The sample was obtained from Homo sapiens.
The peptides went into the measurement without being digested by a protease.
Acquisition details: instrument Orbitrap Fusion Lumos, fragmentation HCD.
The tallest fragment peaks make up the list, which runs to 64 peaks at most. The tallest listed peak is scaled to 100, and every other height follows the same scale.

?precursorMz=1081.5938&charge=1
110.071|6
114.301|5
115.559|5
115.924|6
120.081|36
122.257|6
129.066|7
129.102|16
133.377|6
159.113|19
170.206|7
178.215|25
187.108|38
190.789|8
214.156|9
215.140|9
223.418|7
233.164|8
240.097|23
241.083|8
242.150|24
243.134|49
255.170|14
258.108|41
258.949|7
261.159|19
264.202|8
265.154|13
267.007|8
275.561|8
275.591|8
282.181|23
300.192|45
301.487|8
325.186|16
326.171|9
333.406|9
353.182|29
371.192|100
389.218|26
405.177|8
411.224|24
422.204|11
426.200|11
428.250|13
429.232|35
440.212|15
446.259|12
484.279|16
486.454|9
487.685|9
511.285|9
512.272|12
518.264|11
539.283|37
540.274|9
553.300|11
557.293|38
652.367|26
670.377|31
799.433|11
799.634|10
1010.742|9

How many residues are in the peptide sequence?
9 residues.

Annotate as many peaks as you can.
IEQ internal 371.192
b3 300.192
b2 187.108
b5 557.293
b5-H2O 539.283
imm. F 120.081
b4 429.232
b6 670.377
IEQ-H2O internal 353.182
QLF internal 389.218
b6-H2O 652.367
b4-H2O 411.224
a2 159.113
IEQL internal 484.279
y2 265.154
EQLF internal 518.264
b7-H2O 799.433

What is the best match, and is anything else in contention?
SVIEQLFFV
ID confidence: confident, 98%

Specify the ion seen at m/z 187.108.
m/z 187.108, ion b2, the first 2 residues (SV), charge 1+.

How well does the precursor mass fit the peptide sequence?
From the calculated m/z, 1081.5928, an error of +0.9 ppm follows.

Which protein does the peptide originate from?
COUP transcription factor 2 (NR2F2, P24468), residues 376 to 384; the same sequence is also encoded elsewhere (other genes: 1).

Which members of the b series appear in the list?
b2, b3, b4, b5 and b6.